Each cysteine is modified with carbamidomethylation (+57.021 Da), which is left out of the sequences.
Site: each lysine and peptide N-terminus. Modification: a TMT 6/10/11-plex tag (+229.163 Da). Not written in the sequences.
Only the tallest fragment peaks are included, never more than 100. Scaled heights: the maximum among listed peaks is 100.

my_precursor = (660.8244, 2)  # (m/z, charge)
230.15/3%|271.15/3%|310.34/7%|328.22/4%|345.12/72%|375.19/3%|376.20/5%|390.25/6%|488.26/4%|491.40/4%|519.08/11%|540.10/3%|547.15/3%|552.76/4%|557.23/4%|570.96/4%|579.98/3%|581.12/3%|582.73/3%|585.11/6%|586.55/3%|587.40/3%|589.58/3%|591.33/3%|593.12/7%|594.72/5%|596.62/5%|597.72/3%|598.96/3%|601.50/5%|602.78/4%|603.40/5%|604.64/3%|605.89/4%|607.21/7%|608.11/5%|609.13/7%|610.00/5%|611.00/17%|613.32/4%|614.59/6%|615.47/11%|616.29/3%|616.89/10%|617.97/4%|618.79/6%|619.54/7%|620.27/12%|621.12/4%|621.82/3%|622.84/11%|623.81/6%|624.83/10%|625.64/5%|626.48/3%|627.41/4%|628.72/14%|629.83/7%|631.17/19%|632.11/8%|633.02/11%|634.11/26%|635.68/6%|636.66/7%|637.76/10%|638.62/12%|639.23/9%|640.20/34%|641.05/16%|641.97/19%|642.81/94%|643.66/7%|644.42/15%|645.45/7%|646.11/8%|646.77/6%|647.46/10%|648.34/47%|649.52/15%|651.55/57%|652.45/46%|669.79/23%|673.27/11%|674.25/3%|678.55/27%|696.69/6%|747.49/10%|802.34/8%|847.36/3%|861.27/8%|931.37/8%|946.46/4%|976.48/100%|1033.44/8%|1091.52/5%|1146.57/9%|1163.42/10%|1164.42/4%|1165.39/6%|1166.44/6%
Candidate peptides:
* CEEVNDGLR	99%
Elemental formula: C50[13C]4H90N15[15N]O20S | Mass error: -0.0 ppm | Share of listed intensity explained: 34% | From protein: Small ribosomal subunit protein mS47 (EHD3, P28817) | Neutral mass: 1319.634 Da
Interpreted peaks:
y3 +GLR	345.12
y6 +VND	673.27
y7 +E	802.34
y8 +E	931.37
b1 +C	390.25
b2 +E	519.08
b3 +E	648.34
b4 +V	747.49
b5 +N	861.27
b6 +D	976.48
b7 +G	1033.44
b8 +L	1146.57
y2-NH3	271.15
y5-NH3	557.23
a3	620.27
p-H2O++	651.55
b3 M+1	649.52
y6 M+1	674.25

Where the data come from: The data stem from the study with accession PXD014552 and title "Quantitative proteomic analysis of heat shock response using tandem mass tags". The sample material stems from Saccharomyces cerevisiae. Yeast proteome changes during the heat shock response were quantified with TMT 2-plex labelling to assess the precision of peptide-level quantitation using multinotch MS3. Each labelled mix combines two conditions, was fractionated by basic-pH reversed-phase chromatography, and was analysed as a series of fractions; three such experiments were run. Experimental condition: run type: fraction series; method: TMT 2-plex, multinotch SPS-MS3, Orbitrap Fusion. Fragment masses are of low resolution, good to about 0.5 m/z.